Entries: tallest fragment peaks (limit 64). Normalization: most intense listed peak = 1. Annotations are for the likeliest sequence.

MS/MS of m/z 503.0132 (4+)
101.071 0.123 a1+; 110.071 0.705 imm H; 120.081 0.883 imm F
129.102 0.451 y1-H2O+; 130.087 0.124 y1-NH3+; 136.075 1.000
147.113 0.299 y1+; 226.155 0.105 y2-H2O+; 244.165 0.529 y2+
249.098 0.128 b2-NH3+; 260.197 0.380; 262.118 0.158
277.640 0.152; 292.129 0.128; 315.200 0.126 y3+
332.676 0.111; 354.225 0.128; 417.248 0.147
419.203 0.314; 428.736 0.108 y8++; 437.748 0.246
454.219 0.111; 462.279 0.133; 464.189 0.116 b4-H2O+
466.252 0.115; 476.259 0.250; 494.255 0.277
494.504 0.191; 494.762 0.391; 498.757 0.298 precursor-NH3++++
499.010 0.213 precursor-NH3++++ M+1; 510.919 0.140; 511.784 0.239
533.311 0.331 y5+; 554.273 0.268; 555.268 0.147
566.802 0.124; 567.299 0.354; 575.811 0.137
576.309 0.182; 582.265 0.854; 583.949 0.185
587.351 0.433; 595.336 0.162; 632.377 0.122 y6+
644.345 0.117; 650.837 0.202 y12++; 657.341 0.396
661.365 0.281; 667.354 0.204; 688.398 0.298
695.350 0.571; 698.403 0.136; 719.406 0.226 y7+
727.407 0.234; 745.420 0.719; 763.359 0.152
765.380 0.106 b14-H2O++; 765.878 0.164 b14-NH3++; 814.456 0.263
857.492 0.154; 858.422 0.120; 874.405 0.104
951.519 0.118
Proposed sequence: QHTDKVDCLLHSVAFAPK [0.99]
Modifications: none; Monoisotopic mass: 2008.0200 Da; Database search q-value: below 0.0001; Protein: Enoyl-[acyl-carrier-protein] reductase [NADH] (Amuc_1642, B2UM18); Order taken from the database: Q1-V6, D7-L10, A14-F15

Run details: The specimen is from Akkermansia muciniphila ATCC BAA-835. The sample: strain: MucT (ATCC BAA-835); material: cells; medium: basal medium; treatment: vehicle control; time: 21 h. The sample was digested using trypsin. The spectra come from Orbitrap Exploris 480, and fragmentation was by HCD.